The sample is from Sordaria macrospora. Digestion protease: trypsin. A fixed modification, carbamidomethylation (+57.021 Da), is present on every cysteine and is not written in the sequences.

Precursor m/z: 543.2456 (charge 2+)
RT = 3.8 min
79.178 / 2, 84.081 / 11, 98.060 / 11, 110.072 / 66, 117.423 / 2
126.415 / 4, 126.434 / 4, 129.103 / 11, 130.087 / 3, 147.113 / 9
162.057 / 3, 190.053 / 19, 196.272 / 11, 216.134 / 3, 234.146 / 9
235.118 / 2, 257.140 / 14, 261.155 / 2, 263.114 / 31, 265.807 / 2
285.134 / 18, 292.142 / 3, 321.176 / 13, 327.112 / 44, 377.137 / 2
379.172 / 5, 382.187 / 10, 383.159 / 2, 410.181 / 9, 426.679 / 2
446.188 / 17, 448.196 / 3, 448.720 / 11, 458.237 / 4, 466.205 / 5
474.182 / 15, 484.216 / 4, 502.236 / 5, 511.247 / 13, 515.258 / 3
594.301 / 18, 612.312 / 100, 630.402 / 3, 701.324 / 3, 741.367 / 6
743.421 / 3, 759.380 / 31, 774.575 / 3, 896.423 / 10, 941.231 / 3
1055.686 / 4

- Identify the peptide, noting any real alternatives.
  (+42.01)-M(+15.99)HFPGHSSK
Confidence: 99%

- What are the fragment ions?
  147.113  y1
234.146  y2
321.176  y3
458.237  y4
515.258  y5
612.312  y6
759.380  y7
448.720  y8++
190.053  b1
327.112  b2
474.182  b3
383.159  b6++
426.679  b7++
129.103  y1-H2O
130.087  y1-NH3
216.134  y2-H2O
594.301  y6-H2O
741.367  y7-H2O
263.114  b2-CH4SO
410.181  b3-CH4SO
162.057  a1
446.188  a3
511.247  p-CH4SO++
257.140  HF-CO internal
285.134  HF internal
292.142  PGH internal
379.172  PGHS internal
382.187  HFP internal
466.205  PGHSS internal
84.081  Imm-K-NH3
110.072  Imm-H

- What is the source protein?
  Nitronate monooxygenase domain-containing protein (SMACR_06122, A0A8S8ZWE9), residues 1 to 9.

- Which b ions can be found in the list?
  b1, b2, b3, b6 and b7.

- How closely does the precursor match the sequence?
  Error in ppm: +0.6 (calculated m/z 543.2453).

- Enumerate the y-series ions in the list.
  y1, y2, y3, y4, y5, y6, y7 and y8.